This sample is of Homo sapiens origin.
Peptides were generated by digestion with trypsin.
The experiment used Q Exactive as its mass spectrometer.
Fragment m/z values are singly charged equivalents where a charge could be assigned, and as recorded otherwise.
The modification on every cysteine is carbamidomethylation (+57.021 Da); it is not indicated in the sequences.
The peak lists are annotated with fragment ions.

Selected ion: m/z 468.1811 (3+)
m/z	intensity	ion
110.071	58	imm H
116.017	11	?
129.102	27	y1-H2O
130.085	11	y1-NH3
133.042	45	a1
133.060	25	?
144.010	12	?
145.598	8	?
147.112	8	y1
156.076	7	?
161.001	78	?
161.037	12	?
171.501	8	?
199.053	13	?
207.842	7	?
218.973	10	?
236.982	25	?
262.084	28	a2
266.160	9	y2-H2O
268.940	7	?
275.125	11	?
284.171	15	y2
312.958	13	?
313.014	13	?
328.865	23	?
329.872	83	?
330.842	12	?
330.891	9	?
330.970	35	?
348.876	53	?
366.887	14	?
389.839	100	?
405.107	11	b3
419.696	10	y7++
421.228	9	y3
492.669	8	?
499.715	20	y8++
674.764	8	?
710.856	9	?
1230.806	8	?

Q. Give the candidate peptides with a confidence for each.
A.
* CEDCGM(ox)NVHHK (99%)

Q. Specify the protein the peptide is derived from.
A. Protein kinase C delta type (PRKCD, Q05655), residues 261 to 271.

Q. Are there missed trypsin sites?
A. It has none.